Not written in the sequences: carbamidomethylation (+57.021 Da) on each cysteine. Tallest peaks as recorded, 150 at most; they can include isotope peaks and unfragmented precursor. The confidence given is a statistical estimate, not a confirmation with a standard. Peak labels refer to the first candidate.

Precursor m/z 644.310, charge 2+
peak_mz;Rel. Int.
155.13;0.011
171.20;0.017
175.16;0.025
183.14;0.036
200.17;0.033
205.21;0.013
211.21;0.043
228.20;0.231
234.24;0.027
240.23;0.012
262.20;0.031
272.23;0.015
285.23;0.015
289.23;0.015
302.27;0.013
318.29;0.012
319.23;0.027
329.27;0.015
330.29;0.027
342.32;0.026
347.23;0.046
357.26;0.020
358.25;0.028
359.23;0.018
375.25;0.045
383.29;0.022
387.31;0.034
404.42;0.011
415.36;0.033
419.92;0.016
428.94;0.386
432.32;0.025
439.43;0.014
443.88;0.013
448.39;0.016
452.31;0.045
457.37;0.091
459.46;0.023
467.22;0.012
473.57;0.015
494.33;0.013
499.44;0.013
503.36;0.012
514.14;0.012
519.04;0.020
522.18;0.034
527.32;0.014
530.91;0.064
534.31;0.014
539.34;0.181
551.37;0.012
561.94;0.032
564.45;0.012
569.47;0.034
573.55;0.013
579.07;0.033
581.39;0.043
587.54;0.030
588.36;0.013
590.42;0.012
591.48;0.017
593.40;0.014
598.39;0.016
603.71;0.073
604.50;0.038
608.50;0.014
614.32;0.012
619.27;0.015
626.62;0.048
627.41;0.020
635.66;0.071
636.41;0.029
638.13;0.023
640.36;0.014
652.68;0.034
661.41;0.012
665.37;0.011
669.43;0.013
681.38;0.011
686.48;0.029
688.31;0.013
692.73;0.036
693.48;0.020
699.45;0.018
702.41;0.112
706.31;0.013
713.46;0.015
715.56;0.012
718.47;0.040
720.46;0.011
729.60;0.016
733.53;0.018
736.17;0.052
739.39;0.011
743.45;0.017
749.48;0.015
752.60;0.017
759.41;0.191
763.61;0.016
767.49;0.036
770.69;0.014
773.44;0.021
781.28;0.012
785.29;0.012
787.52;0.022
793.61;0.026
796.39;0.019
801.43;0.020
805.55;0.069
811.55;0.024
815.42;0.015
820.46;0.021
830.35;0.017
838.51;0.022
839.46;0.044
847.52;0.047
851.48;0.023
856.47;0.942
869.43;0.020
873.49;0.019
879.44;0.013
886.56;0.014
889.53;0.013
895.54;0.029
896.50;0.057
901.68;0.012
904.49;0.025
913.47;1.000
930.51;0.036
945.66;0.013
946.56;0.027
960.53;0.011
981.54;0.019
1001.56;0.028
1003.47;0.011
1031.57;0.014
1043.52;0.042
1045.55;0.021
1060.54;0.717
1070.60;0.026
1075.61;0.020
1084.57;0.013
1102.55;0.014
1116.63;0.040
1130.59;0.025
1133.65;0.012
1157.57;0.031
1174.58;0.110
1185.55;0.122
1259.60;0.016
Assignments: 913.47 -> y8; 856.47 -> y7; 1060.54 -> y9; 428.94 -> y7^2+; 228.20 -> b2; 759.41 -> y6; 539.34 -> y4; 702.41 -> y5; 1174.58 -> y10; 457.37 -> y8^2+; 896.50 -> y8-NH3; 347.23 -> a3; 452.31 -> y3; 375.25 -> b3; 839.46 -> y7-NH3; 211.21 -> b2-NH3; 1043.52 -> y9-NH3; 415.36 -> b4-NH3; 200.17 -> a2; 1157.57 -> y10-NH3; 895.54 -> y8-H2O; 358.25 -> b3-NH3; 432.32 -> b4; 175.16 -> y1; 838.51 -> y7-H2O
Putative peptide: LNFGPGYSYNR
Match probability: 99%
Elemental formula: C59H82N16O17; Intensity explained: 62%; Bond coverage: 9 of 10; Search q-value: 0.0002; Residues the ladder does not order: Y9-N10

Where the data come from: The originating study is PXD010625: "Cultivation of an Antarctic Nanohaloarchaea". The sample: run type: fraction series; organism: Candidatus Nanohaloarchaeum antarcticus with Halorubrum lacusprofundi (enrichment co-culture); material: cells (whole cell protein extract); extract: SDS-PAGE gel slice, in-gel trypsin digest; fraction: gel slice 95-175 kDa. The sample was digested using trypsin. Data were collected on Orbitrap Fusion Lumos. Low-resolution MS/MS; allow 0.5 m/z on fragment masses.